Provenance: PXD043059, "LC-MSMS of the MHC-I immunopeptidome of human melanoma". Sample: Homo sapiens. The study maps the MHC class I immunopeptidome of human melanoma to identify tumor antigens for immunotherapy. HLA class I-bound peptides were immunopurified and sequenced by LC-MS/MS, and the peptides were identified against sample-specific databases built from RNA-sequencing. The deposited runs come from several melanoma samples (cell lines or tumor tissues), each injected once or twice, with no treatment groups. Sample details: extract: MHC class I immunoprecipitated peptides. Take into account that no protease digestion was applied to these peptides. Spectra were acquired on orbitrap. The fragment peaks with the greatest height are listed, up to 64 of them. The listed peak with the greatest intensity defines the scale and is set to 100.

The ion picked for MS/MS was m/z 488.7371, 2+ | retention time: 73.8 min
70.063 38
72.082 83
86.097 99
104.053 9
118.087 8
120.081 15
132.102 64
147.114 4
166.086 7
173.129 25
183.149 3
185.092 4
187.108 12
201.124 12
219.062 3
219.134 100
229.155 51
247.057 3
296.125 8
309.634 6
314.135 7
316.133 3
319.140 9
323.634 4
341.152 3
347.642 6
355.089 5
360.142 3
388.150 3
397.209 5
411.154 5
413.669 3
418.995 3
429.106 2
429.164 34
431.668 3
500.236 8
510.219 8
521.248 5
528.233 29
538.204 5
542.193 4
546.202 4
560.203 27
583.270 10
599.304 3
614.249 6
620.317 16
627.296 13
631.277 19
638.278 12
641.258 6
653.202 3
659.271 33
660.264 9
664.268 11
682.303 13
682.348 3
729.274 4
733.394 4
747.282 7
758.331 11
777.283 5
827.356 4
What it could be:
  MPSEDVVSL	99%
Formula: C41H69N9O16S
Precursor mass error: +1.4 ppm
Cleavages seen: 5 of 8
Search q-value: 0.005
From protein: Vacuolar protein sorting-associated protein 35 (VPS35, Q96QK1)
Taxon: Homo sapiens
Residues whose order the peaks leave open: M1-S3, E4-D5
Ions assigned:
m/z 132.10: y1
m/z 219.13: y2
m/z 316.13: b3
m/z 560.20: b5
m/z 659.27: b6
m/z 201.12: y2-H2O
m/z 542.19: b5-H2O
m/z 641.26: b6-H2O
m/z 827.36: b8-H2O
m/z 631.28: a6
m/z 185.09: int. PS
m/z 187.11: int. VS
m/z 296.13: int. PSE-H2O
m/z 314.14: int. PSE
m/z 429.16: int. PSED
m/z 528.23: int. PSEDV
m/z 627.30: int. PSEDVV
m/z 70.06: imm. P
m/z 72.08: imm. V
m/z 86.10: imm. L/I
m/z 104.05: imm. M